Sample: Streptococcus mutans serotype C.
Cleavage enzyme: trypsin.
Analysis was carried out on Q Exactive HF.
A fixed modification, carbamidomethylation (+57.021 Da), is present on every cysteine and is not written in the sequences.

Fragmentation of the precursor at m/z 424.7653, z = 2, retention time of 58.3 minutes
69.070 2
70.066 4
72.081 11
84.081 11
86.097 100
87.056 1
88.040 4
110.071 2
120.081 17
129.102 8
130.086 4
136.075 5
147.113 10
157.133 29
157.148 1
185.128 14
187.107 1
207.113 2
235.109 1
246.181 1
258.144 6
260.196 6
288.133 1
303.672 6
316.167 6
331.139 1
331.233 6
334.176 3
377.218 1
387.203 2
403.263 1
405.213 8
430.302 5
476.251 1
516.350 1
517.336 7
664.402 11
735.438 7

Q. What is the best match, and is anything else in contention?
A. LAFSVAIK, probability 0.99

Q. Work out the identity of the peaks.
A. imm V at 72.081 | imm K-17 at 84.081 | imm L/I at 86.097 | imm F at 120.081 | y1-18 at 129.102 | y1-17 at 130.086 | y1 at 147.113 | a2 at 157.133 | b2 at 185.128 | internal SV at 187.107 | internal FS-28 at 207.113 | internal FS at 235.109 | internal SVA at 258.144 | y2 at 260.196 | internal FSV-18 at 316.167 | y3 at 331.233 | internal FSV at 334.176 | internal AFSV at 405.213 | y4 at 430.302 | y5 at 517.336 | y6 at 664.402 | y7 at 735.438

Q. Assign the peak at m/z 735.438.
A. m/z 735.438 is y7: the last 7 residues (AFSVAIK), charge 1+.

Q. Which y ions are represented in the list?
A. y1, y2, y3, y4, y5, y6 and y7.

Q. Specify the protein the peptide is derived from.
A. ABC transporter ATP-binding protein (rgpDc, O82876), residues 160 to 167.